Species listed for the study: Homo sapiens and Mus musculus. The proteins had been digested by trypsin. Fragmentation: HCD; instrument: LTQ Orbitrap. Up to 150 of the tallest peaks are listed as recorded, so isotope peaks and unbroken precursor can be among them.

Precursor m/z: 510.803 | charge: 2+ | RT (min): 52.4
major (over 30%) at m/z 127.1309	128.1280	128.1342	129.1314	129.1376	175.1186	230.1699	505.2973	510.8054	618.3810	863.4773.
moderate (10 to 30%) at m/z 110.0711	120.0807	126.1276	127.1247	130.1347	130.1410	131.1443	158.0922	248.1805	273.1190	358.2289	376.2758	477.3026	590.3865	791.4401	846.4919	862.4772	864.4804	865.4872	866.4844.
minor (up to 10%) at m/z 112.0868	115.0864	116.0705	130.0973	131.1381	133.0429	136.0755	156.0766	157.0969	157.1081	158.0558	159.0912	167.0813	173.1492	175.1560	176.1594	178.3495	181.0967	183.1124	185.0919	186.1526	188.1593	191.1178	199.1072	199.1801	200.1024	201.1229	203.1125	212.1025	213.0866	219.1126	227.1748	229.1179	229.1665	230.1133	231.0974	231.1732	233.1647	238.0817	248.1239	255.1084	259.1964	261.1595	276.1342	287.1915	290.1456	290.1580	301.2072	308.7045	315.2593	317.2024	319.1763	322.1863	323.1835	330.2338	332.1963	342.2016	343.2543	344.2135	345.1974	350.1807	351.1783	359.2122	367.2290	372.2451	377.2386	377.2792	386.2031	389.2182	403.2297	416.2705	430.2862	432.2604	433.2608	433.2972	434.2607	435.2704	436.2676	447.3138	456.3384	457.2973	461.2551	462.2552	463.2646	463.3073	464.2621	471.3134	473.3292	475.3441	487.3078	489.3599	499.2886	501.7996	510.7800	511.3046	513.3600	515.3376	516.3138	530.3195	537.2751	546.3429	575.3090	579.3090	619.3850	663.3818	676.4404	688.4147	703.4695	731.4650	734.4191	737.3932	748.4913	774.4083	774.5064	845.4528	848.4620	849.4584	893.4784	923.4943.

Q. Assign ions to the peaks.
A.
m/z 175.1186: y1 +R
m/z 290.1456: y2 +D
m/z 403.2297: y3 +I
m/z 516.3138: y4 +L
m/z 663.3818: y5 +F
m/z 332.1963: y5^2
m/z 734.4191: y6 +A
m/z 287.1915: b1 +[TMT6plex]-G
m/z 358.2289: b2 +A
m/z 505.2973: b3 +F
m/z 618.3810: b4 +L
m/z 731.4650: b5 +I
m/z 846.4919: b6 +D
m/z 157.1081: y1-H2O
m/z 158.0922: y1-NH3
m/z 273.1190: y2-NH3
m/z 386.2031: y3-NH3
m/z 499.2886: y4-NH3
m/z 259.1964: a1
m/z 330.2338: a2
m/z 477.3026: a3
m/z 590.3865: a4
m/z 703.4695: a5
m/z 501.7996: p-H2O^2
m/z 510.8054: p^2
m/z 191.1178: int(AF-CO)
m/z 199.1801: int(LI-CO)
m/z 201.1229: int(ID-CO)
m/z 219.1126: int(AF)
m/z 227.1748: int(LI)
m/z 229.1179: int(ID)
m/z 233.1647: int(FL-CO)
m/z 261.1595: int(FL)
m/z 342.2016: int(LID)
m/z 112.0868: Imm-R-NH3
m/z 120.0807: Imm-F
m/z 230.1699: tag ion
m/z 126.1276: tag reporter
m/z 127.1247: tag reporter
m/z 127.1309: tag reporter
m/z 128.1280: tag reporter
m/z 128.1342: tag reporter
m/z 129.1314: tag reporter
m/z 129.1376: tag reporter
m/z 130.1347: tag reporter
m/z 130.1410: tag reporter
m/z 131.1381: tag reporter
m/z 131.1443: tag reporter
m/z 231.1732: tag ion iso1
m/z 511.3046: p^2 iso1
m/z 619.3850: b4 iso1

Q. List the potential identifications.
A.
#1 [TMT6plex]-GAFLIDR - 99%

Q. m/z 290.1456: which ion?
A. For m/z 290.1456, the assignment is y2: the last 2 residues (DR), charge 1+.

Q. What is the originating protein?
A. BTB/POZ domain-containing protein KCTD9 (KCTD9, Q7L273, Homo sapiens), residues 134 to 140; number of other genes with the same peptide: 1.